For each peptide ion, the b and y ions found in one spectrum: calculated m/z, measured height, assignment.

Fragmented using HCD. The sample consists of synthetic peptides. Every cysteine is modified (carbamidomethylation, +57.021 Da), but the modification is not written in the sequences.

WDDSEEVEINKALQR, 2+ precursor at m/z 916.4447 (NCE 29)
175.119 ... 51 (y1), 303.178 ... 15 (y2)
416.262 ... 24 (y3), 417.140 ... 18 (b3)
487.299 ... 35 (y4), 615.394 ... 20 (y5)
708.378 ... 47 (y12^2), 729.437 ... 44 (y6)
762.258 ... 19 (b6), 765.892 ... 81 (y13^2)
823.405 ... 69 (y14^2), 842.521 ... 38 (y7)
971.563 ... 100 (y8), 1070.632 ... 66 (y9)
1199.674 ... 56 (y10), 1530.776 ... 21 (y13)

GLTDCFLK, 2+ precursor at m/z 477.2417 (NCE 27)
147.113 ... 14 (y1), 171.113 ... 28 (b2)
260.197 ... 6 (y2), 272.160 ... 4 (b3)
284.152 ... 1 (y4^2), 341.665 ... 1 (y5^2)
387.187 ... 1 (b4), 392.189 ... 13 (y6^2)
407.265 ... 5 (y3), 448.731 ... 2 (y7^2)
547.218 ... 1 (b5), 567.296 ... 18 (y4)
682.323 ... 25 (y5), 694.286 ... 1 (b6)
783.371 ... 100 (y6), 807.371 ... 1 (b7)

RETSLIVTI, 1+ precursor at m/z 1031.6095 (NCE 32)
286.151 ... 60 (b2), 387.199 ... 49 (b3)
474.231 ... 55 (b4), 587.315 ... 51 (b5)
700.399 ... 55 (b6), 799.467 ... 100 (b7)
900.515 ... 93 (b8)

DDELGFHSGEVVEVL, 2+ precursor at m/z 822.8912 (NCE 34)
132.102 ... 48 (y1), 231.061 ... 32 (b2)
231.170 ... 66 (y2), 360.104 ... 48 (b3)
473.188 ... 5 (b4), 530.209 ... 6 (b5)
593.754 ... 8 (b11^2), 814.337 ... 31 (b7)
901.369 ... 22 (b8), 958.390 ... 10 (b9)
1087.433 ... 98 (b10), 1186.501 ... 100 (b11)
1285.570 ... 29 (b12), 1414.612 ... 29 (b13)

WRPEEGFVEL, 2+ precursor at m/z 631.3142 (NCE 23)
132.102 ... 24 (y1), 261.145 ... 25 (y2)
343.188 ... 14 (b2), 360.213 ... 11 (y3)
451.711 ... 19 (b7^2), 501.246 ... 28 (b8^2)
565.767 ... 58 (b9^2), 755.347 ... 9 (b6)
902.416 ... 57 (b7), 919.441 ... 10 (y8)
1001.484 ... 100 (b8), 1130.526 ... 23 (b9)

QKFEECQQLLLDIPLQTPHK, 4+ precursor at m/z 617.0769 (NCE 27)
147.113 ... 4 (y1), 257.161 ... 2 (b2)
284.172 ... 3 (y2), 305.669 ... 1 (y5^2)
381.224 ... 12 (y3), 404.229 ... 1 (b3)
410.737 ... 74 (y7^2), 411.676 ... 4 (b6^2)
425.587 ... 2 (y11^3), 467.279 ... 11 (y8^2)
475.705 ... 9 (b7^2), 482.272 ... 9 (y4)
524.793 ... 7 (y9^2), 533.272 ... 3 (b4)
539.735 ... 19 (b8^2), 581.335 ... 16 (y10^2)
596.277 ... 17 (b9^2), 610.331 ... 13 (y5)
637.877 ... 15 (y11^2), 652.819 ... 9 (b10^2)
662.314 ... 5 (b5), 694.419 ... 9 (y12^2)
709.361 ... 2 (b11^2), 723.415 ... 10 (y6)
766.874 ... 16 (b12^2), 820.468 ... 100 (y7)
822.478 ... 9 (y14^2), 933.552 ... 5 (y8)
950.404 ... 5 (b7), 1048.579 ... 11 (y9)
1078.462 ... 4 (b8), 1161.663 ... 4 (y10)
1191.546 ... 2 (b9)

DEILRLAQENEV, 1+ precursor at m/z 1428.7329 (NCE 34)
245.077 ... 31 (b2), 247.129 ... 2 (y2)
358.161 ... 53 (b3), 361.172 ... 3 (y3)
471.245 ... 21 (b4), 490.214 ... 3 (y4)
618.273 ... 8 (y5), 627.346 ... 40 (b5)
689.310 ... 3 (y6), 740.430 ... 8 (b6)
802.394 ... 4 (y7), 811.467 ... 11 (b7)
939.526 ... 8 (b8), 958.495 ... 10 (y8)
1068.568 ... 36 (b9), 1071.579 ... 8 (y9)
1182.611 ... 11 (b10), 1184.663 ... 41 (y10)
1311.654 ... 22 (b11), 1313.706 ... 100 (y11)

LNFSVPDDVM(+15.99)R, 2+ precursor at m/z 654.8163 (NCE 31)
175.119 ... 3 (y1), 228.134 ... 42 (b2)
322.154 ... 1 (y2), 374.668 ... 5 (y6^2)
375.203 ... 8 (b3), 421.223 ... 4 (y3)
424.203 ... 2 (y7^2), 462.235 ... 3 (b4)
536.250 ... 7 (y4), 561.303 ... 1 (b5)
651.277 ... 2 (y5), 748.329 ... 100 (y6)
847.398 ... 11 (y7), 934.430 ... 21 (y8)
1081.498 ... 12 (y9), 1195.541 ... 1 (y10)

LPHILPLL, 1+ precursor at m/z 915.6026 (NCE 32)
211.144 ... 11 (b2), 342.239 ... 13 (y3)
348.203 ... 100 (b3), 455.323 ... 14 (y4)
461.287 ... 98 (b4), 574.371 ... 60 (b5)
671.424 ... 6 (b6), 705.466 ... 10 (y6)

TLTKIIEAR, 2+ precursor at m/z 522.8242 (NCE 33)
175.119 ... 37 (y1), 215.139 ... 100 (b2)
246.156 ... 30 (y2), 316.187 ... 2 (b3)
365.235 ... 5 (y6^2), 375.199 ... 5 (y3)
415.758 ... 10 (y7^2), 472.300 ... 2 (y8^2)
557.366 ... 3 (b5), 601.367 ... 34 (y5)
729.462 ... 16 (y6), 830.509 ... 31 (y7)

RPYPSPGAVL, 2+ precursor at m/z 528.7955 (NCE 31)
132.102 ... 14 (y1), 231.170 ... 17 (y2)
254.161 ... 8 (b2), 378.195 ... 9 (b7^2)
413.714 ... 10 (b8^2), 417.224 ... 5 (b3)
456.282 ... 3 (y5), 601.309 ... 13 (b5)
755.383 ... 34 (b7), 826.421 ... 100 (b8)
925.489 ... 22 (b9)

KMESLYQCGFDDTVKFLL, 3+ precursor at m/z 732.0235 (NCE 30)
132.102 ... 92 (y1), 245.186 ... 42 (y2)
260.143 ... 7 (b2), 376.686 ... 8 (b6^2)
389.185 ... 21 (b3), 392.254 ... 7 (y3)
440.715 ... 20 (b7^2), 476.217 ... 8 (b4)
520.349 ... 56 (y4), 520.731 ... 13 (b8^2)
549.241 ... 7 (b9^2), 589.301 ... 93 (b5)
619.418 ... 21 (y5), 657.824 ... 8 (y11^2)
680.289 ... 6 (b11^2), 720.465 ... 18 (y6)
737.802 ... 4 (b12^2), 752.365 ... 81 (b6)
788.326 ... 28 (b13^2), 835.492 ... 22 (y7)
837.861 ... 8 (b14^2), 880.423 ... 52 (b7)
901.908 ... 11 (b15^2), 950.519 ... 46 (y8)
975.442 ... 100 (b16^2), 1031.984 ... 28 (b17^2)
1040.454 ... 19 (b8), 1097.475 ... 31 (b9)
1154.609 ... 18 (y10), 1244.544 ... 4 (b10)
1314.640 ... 10 (y11), 1474.598 ... 3 (b12)

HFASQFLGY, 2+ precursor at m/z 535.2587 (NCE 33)
182.081 ... 85 (y1), 239.103 ... 70 (y2)
285.135 ... 28 (b2), 286.135 ... 5 (b5^2)
352.187 ... 6 (y3), 356.172 ... 12 (b3)
359.669 ... 2 (b6^2), 443.204 ... 8 (b4)
571.262 ... 73 (b5), 718.331 ... 100 (b6)
831.415 ... 21 (b7), 888.436 ... 12 (b8)

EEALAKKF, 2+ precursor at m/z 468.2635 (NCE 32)
166.086 ... 56 (y1), 259.092 ... 52 (b2)
294.181 ... 86 (y2), 303.702 ... 21 (y5^2)
330.130 ... 25 (b3), 339.221 ... 38 (y6^2)
385.724 ... 20 (b7^2), 403.742 ... 9 (y7^2)
422.276 ... 45 (y3), 443.214 ... 4 (b4)
493.313 ... 100 (y4), 514.251 ... 2 (b5)
606.397 ... 47 (y5), 677.434 ... 81 (y6)
770.441 ... 29 (b7), 806.477 ... 8 (y7)